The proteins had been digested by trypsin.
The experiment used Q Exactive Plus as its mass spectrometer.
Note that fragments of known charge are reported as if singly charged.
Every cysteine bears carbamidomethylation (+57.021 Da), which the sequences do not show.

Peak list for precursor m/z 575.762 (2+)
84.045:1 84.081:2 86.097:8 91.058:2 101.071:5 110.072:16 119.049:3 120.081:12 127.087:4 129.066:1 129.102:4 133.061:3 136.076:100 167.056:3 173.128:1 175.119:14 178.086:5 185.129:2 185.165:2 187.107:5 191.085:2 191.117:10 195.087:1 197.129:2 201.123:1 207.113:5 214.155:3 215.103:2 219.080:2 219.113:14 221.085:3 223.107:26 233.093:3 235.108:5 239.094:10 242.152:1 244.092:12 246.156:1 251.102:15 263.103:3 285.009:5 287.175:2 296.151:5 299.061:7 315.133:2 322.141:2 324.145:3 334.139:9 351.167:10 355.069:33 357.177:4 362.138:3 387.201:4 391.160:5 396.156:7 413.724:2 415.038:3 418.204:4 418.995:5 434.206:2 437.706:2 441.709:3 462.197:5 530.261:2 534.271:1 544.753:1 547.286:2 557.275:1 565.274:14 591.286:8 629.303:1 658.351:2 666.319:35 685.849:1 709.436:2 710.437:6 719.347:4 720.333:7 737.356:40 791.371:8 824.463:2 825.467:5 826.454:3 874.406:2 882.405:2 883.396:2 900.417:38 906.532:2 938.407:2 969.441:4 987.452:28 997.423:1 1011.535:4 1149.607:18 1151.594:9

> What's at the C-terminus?
Arginine (R)

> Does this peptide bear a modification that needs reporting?
Modifications to report: none.

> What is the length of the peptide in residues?
9 residues long.

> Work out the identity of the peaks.
y1 +R 175.119, y3 +NE 418.204, y4 +F 565.274, y5 +T 666.319, y6 +A 737.356, y7 +Y 900.417, y8 +S 987.452, b2 +YS 251.102, y6-H2O 719.347, y6-NH3 720.333, y7-H2O 882.405, y7-NH3 883.396, y7-H2O^2 441.709, y8-H2O 969.441, b2-H2O 233.093, b3-H2O 396.156, a2 223.107, int. YA-CO 207.113, int. YA 235.108, int. NE 244.092, int. SYA 322.141, int. FNE 391.160, int. ATFN 434.206, E-H2O immonium 84.045, F immonium 120.081, Y immonium 136.076

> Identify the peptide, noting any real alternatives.
YSYATFNER
Est. probability: 99%
Runners-up: none